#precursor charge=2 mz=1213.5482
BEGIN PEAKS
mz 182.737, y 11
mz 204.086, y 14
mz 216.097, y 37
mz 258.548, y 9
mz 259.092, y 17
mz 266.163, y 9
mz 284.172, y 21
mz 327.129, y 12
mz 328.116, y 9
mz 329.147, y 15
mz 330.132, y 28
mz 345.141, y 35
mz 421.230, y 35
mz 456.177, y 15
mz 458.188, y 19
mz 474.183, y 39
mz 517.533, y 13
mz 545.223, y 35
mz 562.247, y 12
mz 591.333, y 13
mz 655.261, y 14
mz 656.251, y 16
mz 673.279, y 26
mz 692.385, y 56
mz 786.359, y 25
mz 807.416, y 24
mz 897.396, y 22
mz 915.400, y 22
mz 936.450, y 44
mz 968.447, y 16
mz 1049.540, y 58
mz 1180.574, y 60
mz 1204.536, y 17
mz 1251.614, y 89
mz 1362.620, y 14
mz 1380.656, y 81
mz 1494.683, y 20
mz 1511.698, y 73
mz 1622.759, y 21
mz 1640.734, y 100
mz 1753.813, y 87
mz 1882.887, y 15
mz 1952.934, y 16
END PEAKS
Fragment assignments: y2 +HK (284.17), y3 +H (421.23), y5 +GL (591.33), y6 +T (692.39), y7 +D (807.42), y8 +E (936.45), y9 +L (1049.54), y10 +M (1180.57), y11 +A (1251.61), y12 +E (1380.66), y13 +M (1511.70), y14 +E (1640.73), y15 +L (1753.81), y17 +AQ (1952.93), b2 +SQ (216.10), b3 +E (345.14), b4 +E (474.18), b5 +A (545.22), b6 +Q (673.28), b7 +L (786.36), b8 +E (915.40), y2-H2O (266.16), y13-NH3 (1494.68), y17-NH3²⁺ (968.45), b3-H2O (327.13), b3-NH3 (328.12), b4-H2O (456.18), b6-H2O (655.26), b6-NH3 (656.25), b8-H2O (897.40), p-H2O²⁺ (1204.54), int(EE) (259.09), int(EAQ) (329.15), int(EEA) (330.13), int(QEEA) (458.19)
Candidate: SQEEAQLEMEAMLEDTGLHHK [confident]
Calculated mass: 2425.0890 Da
Mass error: -2.9 ppm
Bonds covered: 17 of 20
Organism: Homo sapiens
Observed mass: 2425.082 Da

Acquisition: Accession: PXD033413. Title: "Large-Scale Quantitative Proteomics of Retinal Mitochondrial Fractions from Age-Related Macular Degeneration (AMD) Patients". Sample from Homo sapiens. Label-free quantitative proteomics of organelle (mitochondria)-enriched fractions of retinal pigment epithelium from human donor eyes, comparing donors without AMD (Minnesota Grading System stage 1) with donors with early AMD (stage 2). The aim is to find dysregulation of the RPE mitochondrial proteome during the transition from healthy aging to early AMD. Recorded for this sample: material: retinal pigment epithelium, organelle-enriched fraction; clinical group: early AMD (Minnesota Grading System stage 2). Cleavage enzyme: trypsin. Spectrometer: Orbitrap Fusion Lumos.